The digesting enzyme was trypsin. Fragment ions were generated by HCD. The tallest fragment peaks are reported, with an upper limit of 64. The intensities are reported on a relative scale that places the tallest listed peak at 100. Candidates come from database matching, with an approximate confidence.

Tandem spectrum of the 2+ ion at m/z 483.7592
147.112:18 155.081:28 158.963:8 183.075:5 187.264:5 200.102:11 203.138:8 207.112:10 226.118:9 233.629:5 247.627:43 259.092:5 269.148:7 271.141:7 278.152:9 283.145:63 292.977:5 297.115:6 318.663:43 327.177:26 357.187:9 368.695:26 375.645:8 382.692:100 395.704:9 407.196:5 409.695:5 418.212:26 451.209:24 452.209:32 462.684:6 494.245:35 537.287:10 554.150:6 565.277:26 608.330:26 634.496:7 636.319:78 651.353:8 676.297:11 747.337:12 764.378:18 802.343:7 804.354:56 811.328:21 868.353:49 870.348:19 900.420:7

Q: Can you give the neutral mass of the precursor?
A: Multiplying (m/z − 1.00728) by 2 gives a neutral mass of 965.504 Da.

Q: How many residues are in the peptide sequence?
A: 9 residues.

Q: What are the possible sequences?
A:
- RAEHAAQAL 0.99

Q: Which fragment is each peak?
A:
200.102 → internal AQ
203.138 → y2
247.627 → b4^2+
271.141 → internal AAQ
283.145 → b5^2+
318.663 → b6^2+
357.187 → b3
382.692 → b7^2+
409.695 → b8-NH3^2+
418.212 → b8^2+
494.245 → b4
537.287 → a5
565.277 → b5
636.319 → b6
764.378 → b7

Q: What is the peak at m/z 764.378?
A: m/z 764.378 is labelled b7, which refers to the first 7 residues (RAEHAAQ), charge 1+.

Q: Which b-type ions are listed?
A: b3, b4, b5, b6, b7 and b8.

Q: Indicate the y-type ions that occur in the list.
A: y2.

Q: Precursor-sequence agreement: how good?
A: Referenced to the computed m/z of 483.7594, the error is -0.4 ppm.